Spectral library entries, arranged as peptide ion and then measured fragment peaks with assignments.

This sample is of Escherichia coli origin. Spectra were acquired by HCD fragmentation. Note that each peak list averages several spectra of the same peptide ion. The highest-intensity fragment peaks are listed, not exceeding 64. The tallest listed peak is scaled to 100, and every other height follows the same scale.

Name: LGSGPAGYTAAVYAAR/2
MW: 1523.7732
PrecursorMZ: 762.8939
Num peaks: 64
110.072 31
120.082 8
127.087 8
129.103 41
136.077 14 Y immonium
147.114 9
155.083 17
169.098 10
171.114 10 b2
175.121 21 y1
201.125 8
218.152 19
226.157 9
244.167 38
252.111 12
268.167 10
297.158 8 b4-H2O
301.189 12
314.174 13
343.201 10 internal TAAV
345.114 13
351.179 12
352.165 10
365.195 8
373.109 12
396.264 9
465.251 10 b6-H2O
479.240 14
480.259 19 y4
485.312 23
492.183 10
499.302 55
500.305 100
550.313 9
578.307 20
579.325 13 y5
586.252 10
605.818 25 y12++
613.407 11
634.332 11 y13++
649.349 16
650.365 26 y6
663.364 23
685.334 9 b8-H2O
691.393 20
699.338 86
712.479 9
717.922 8
718.422 11
721.404 30 y7
730.379 8
734.435 24
744.417 10
745.411 22
753.914 13
754.406 8
812.421 9
822.452 68 y8
911.488 10
985.516 38 y9
1042.538 73 y10
1113.574 22 y11
1197.735 8
1210.631 22 y12
How sure: very high

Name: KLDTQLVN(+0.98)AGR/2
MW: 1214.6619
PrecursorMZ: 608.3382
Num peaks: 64
101.071 9 Q immonium
101.107 10 a1
102.055 6
110.071 72
112.087 7 R-NH3 immonium
113.071 6
120.081 23
129.102 90
130.087 12
136.076 23
138.066 5
147.113 20
155.118 6
156.077 5
158.093 11 y1-NH3
159.077 6
169.134 12
173.056 6
173.092 10
173.129 6
175.119 57 y1
183.113 7
185.165 8
187.072 5
187.144 11
197.129 29
197.165 16
199.108 5
200.139 11
201.124 14
204.134 12
214.191 5 a2
215.139 11
223.156 17
224.176 7 b2-H2O
225.099 9
229.118 8
230.114 6
232.141 7 y2
240.135 5
242.187 7 b2
251.151 10
263.106 6
268.166 20
296.197 7
303.178 100 y3
308.134 16
326.146 32
345.142 6 internal DTQ
357.214 9 b3
401.178 8 y4-NH3
418.205 41 y4
517.273 17 y5
563.233 11
575.315 9
630.356 17 y6
674.386 8
758.417 10 y7
775.431 40
858.421 15
859.462 23 y8
888.517 19
974.490 37 y9
1087.575 21 y10
How sure: very high

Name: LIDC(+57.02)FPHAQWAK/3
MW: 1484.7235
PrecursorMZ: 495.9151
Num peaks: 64
120.081 83 F immonium
129.102 29 y1-H2O
130.065 13
130.087 25 y1-NH3
133.043 18 C(cam) immonium
133.061 39
136.076 40
145.097 11
147.113 24 y1
159.092 15 W immonium
171.148 10
173.128 17
175.119 27
183.113 12
187.108 9
196.145 6
199.181 89 a2
201.123 28 y2-NH3
207.124 8 internal PH-CO
218.150 15 y2
227.175 14 b2
229.119 16 internal ID
235.121 23 internal PH
248.070 14 internal DC(+57.02)-CO
259.037 11
262.139 6
267.134 8
276.065 63 internal DC(+57.02)
280.111 15
282.181 8
298.140 9
302.513 9
332.125 17
337.161 7 internal HAQ
363.182 8
370.696 18 y6++
375.684 7
389.149 17 internal IDC(+57.02)
404.226 14 y3
418.208 10
419.222 25 y7++
425.203 11
434.213 15 internal PHAQ
462.250 12
492.753 7 y8++
514.284 7 y4-H2O
515.266 7 y4-NH3
532.286 17 y4
547.250 11
591.292 24
603.326 31 y5
620.295 8 internal PHAQW
630.293 10 y10++
635.339 7
690.364 32
691.345 31
710.316 20
740.382 22 y6
789.422 23
819.419 6
837.438 100 y7
856.336 9
876.461 29
984.500 10 y8
How sure: very high

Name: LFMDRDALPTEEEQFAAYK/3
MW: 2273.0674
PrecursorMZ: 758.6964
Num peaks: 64
171.113 14
173.128 33
181.097 9
187.144 9
199.107 11
201.123 19
202.082 6
213.776 20
215.139 8
225.123 8
229.154 9
233.165 23 a2
242.150 7
245.131 6
260.196 17
261.159 8 b2
301.790 15
310.139 8 internal PTE-H2O
310.176 21 y2
328.150 8 internal PTE
344.120 8
373.280 12
381.213 18 y3
409.255 8
437.250 26
452.251 18 y4
457.196 9 internal PTEE
498.973 9
504.322 17
588.243 6
599.317 15 y5
617.404 13
656.805 9 y11++
687.365 8
701.324 6 b12-NH3++
702.321 11
727.375 10 y6
732.431 8
749.323 9
784.395 8
821.392 9 a7
846.475 17
849.392 40 b7
856.421 13 y7
862.407 7
871.434 45
899.440 8
934.481 39 a8
960.518 41
962.474 100 b8
967.458 10 y8-H2O
970.503 10
971.491 6
985.468 29 y8
1048.485 7
1073.606 11
1074.598 14
1099.516 11
1105.507 19
1114.501 16 y9
1182.553 10
1215.552 19 y10
1225.536 7
1312.602 16 y11
How sure: very high